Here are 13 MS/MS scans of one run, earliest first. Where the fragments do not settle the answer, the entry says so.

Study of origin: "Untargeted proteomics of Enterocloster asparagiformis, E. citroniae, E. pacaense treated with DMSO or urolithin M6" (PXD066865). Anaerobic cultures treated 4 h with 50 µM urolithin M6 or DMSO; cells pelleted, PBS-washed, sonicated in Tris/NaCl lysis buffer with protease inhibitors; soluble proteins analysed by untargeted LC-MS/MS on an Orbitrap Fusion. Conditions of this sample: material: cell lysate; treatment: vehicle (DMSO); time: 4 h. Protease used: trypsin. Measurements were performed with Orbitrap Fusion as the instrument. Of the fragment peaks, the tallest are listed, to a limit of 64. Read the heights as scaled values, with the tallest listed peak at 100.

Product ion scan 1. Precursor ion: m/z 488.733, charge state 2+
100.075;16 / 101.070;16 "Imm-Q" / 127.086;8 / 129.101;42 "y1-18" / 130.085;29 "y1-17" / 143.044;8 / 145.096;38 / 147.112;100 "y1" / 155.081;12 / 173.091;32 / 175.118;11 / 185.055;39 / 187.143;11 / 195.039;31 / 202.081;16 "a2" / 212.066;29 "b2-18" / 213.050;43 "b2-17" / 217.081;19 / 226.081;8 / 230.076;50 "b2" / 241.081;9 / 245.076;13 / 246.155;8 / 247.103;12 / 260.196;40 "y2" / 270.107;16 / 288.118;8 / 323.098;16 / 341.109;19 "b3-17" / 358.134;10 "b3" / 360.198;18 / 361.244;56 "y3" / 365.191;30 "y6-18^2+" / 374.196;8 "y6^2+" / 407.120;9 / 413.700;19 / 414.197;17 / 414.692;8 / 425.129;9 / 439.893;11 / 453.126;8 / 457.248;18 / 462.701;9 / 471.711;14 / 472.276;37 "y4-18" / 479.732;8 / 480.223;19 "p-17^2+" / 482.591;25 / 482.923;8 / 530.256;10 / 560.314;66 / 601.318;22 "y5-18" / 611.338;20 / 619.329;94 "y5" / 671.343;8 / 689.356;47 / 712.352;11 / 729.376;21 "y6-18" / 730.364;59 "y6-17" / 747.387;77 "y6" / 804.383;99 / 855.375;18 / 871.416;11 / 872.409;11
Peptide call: DNQEETLK, 0.85
Intensity explained: 51%
Backbone bonds with an ion: 5 of 7

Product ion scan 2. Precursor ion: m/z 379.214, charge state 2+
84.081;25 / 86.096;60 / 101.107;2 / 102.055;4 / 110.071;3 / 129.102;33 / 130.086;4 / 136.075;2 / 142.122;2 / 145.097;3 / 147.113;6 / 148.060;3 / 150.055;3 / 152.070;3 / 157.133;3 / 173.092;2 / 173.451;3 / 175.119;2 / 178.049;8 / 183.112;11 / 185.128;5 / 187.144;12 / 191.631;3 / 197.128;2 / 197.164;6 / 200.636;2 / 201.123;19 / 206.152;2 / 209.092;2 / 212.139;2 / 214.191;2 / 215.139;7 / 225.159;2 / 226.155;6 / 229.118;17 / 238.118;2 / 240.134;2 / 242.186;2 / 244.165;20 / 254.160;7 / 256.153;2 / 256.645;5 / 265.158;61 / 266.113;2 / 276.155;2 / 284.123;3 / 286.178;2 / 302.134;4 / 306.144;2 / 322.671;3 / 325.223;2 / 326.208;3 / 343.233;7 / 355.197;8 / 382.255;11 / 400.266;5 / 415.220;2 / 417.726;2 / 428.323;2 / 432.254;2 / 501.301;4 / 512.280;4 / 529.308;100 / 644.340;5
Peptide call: unassigned

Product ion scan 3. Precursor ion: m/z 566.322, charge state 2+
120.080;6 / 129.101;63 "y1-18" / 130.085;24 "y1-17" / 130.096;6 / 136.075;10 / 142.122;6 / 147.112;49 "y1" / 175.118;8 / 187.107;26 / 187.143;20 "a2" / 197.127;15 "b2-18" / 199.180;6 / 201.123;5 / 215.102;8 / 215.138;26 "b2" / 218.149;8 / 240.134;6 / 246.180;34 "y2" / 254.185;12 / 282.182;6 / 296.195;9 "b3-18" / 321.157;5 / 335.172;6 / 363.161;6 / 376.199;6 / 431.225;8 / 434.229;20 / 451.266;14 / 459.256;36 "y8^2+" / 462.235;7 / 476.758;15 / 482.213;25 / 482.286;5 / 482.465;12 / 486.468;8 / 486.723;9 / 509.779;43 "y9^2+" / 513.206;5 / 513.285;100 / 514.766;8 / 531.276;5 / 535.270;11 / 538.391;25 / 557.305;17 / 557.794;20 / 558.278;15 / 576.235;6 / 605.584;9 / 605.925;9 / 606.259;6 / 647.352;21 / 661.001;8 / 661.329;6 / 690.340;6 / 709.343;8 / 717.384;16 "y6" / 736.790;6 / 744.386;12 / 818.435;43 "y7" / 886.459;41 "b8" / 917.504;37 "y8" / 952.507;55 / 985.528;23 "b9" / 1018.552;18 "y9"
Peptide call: ITVTGREEVK, 0.95
Intensity explained: 45%
Backbone bonds with an ion: 6 of 9

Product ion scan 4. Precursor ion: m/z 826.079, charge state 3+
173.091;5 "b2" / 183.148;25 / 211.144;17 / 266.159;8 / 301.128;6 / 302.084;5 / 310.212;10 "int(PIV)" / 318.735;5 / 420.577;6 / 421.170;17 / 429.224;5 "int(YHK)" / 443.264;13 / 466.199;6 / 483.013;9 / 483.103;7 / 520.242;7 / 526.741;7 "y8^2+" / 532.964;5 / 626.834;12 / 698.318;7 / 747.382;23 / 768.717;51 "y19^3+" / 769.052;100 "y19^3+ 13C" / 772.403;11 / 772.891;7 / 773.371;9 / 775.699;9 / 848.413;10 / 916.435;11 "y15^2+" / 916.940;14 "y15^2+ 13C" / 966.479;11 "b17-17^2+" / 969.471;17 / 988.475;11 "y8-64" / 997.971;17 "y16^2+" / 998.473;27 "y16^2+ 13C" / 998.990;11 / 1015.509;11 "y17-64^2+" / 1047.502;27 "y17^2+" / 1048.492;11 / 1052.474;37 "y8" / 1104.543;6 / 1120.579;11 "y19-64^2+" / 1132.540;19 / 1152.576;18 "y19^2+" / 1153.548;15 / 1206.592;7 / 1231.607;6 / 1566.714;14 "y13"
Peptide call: TAPIVYHKPQTSTPYTYM[+15.9949]AYK, 0.90
Intensity explained: 55%
Backbone bonds with an ion: 6 of 20
Species: Enterocloster citroniae

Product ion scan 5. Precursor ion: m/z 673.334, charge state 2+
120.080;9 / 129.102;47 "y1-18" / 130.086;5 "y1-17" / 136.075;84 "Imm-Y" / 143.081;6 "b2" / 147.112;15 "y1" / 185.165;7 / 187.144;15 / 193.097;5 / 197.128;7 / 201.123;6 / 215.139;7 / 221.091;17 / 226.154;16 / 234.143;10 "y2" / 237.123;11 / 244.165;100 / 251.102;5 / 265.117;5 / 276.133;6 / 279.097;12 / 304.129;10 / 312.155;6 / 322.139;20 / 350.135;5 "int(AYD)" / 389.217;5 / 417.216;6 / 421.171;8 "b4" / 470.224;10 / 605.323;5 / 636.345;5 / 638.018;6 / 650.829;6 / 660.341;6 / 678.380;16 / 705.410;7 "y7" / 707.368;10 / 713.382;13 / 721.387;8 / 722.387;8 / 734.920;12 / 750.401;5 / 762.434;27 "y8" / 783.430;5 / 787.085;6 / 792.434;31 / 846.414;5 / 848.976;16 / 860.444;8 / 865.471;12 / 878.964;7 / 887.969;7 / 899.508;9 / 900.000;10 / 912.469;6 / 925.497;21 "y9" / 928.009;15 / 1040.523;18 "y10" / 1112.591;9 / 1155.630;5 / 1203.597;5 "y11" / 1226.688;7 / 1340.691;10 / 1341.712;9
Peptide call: AAYDYGSGITLSK, 0.95
Intensity explained: 31%
Backbone bonds with an ion: 7 of 12
Species: Enterocloster citroniae

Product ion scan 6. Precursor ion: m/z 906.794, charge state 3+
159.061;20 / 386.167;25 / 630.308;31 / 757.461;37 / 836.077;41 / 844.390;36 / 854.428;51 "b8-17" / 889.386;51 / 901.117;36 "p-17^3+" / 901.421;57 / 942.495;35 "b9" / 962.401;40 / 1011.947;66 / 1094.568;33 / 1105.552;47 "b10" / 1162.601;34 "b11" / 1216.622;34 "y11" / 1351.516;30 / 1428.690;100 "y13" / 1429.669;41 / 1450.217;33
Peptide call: SGTIRENIAYGKPDATEEEIVQAAR, 0.60

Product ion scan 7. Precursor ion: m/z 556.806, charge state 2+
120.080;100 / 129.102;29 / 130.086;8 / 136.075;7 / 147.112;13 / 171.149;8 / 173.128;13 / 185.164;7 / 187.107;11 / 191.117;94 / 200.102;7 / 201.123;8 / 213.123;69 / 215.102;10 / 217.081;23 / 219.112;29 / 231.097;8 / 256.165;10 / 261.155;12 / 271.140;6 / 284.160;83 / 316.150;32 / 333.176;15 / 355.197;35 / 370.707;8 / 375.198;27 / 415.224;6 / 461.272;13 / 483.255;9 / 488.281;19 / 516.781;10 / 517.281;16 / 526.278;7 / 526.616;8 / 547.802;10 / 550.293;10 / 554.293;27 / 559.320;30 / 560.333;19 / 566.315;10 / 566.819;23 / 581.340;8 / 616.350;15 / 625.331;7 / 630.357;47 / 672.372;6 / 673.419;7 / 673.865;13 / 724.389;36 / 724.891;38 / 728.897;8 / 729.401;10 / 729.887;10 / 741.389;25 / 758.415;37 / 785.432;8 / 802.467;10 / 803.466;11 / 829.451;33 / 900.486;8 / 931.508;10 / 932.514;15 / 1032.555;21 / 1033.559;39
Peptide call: unidentified
Seems to contain ions of: AFTDVVTEELVKGEK (3+, m/z 555.63): 147.112 y1, 219.112 b2, 333.176 y3, 461.272 y4, 802.467 y7, 931.508 y8, 1032.555 y9

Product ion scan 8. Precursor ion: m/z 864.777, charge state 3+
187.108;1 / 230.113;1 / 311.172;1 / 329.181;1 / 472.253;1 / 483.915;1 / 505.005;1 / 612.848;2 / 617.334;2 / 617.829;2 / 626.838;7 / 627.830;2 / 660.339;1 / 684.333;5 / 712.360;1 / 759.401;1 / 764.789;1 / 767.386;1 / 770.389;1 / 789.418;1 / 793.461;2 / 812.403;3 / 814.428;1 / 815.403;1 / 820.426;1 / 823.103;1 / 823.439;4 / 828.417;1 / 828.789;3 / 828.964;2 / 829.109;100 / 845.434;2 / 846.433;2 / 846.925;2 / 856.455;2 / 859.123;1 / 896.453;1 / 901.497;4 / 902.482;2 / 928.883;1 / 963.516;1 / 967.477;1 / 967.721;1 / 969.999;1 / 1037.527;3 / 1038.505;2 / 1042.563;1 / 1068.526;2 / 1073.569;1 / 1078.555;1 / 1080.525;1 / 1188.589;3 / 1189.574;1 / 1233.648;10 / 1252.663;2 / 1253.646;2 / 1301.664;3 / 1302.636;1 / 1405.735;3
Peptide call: none found

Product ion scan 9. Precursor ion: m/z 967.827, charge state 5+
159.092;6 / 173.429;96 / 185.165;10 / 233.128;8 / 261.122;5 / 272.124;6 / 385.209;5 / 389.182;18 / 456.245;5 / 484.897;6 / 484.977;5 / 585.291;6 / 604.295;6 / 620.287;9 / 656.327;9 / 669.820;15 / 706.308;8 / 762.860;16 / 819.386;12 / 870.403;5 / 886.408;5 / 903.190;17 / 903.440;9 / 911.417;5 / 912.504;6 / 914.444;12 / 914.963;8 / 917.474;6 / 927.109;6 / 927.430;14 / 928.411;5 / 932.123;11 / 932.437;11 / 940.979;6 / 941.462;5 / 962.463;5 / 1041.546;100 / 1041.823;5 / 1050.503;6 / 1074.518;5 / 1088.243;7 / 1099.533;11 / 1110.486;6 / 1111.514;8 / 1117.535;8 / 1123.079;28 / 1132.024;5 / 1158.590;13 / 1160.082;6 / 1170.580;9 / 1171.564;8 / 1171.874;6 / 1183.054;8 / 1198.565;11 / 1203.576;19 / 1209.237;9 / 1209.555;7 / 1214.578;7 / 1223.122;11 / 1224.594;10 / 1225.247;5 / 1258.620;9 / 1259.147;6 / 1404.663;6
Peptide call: no confident match

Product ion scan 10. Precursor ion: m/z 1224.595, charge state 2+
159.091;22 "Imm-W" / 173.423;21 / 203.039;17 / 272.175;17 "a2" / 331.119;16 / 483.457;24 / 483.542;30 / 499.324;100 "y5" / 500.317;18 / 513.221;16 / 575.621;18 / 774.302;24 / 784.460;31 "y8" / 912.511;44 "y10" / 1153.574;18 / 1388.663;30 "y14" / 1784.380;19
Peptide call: WLNAGGNTFVC[+58.0055]DTVGALGDPALAK, 0.60

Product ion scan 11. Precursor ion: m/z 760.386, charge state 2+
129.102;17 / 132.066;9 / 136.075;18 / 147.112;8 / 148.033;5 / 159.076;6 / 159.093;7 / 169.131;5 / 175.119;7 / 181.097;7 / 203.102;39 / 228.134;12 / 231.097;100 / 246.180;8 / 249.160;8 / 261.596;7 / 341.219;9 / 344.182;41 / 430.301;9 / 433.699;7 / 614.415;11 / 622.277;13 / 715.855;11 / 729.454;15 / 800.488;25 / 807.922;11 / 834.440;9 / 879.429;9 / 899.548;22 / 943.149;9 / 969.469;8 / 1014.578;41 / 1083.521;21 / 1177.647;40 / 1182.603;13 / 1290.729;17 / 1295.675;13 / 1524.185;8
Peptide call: none found

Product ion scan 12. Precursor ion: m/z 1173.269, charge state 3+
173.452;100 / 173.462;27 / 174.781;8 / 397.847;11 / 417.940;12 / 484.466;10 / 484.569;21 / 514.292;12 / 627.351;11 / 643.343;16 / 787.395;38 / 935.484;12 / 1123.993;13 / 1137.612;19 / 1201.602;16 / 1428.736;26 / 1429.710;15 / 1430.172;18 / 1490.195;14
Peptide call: unidentified

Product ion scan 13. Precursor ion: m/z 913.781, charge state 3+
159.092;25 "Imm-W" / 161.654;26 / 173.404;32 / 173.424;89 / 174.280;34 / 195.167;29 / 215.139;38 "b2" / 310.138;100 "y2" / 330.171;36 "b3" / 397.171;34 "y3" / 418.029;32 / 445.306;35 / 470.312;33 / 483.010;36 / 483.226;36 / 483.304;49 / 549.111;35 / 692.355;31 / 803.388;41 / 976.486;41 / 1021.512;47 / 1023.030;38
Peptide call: LTDLFDAAEIFDPARPTPVSWSYQ, 0.60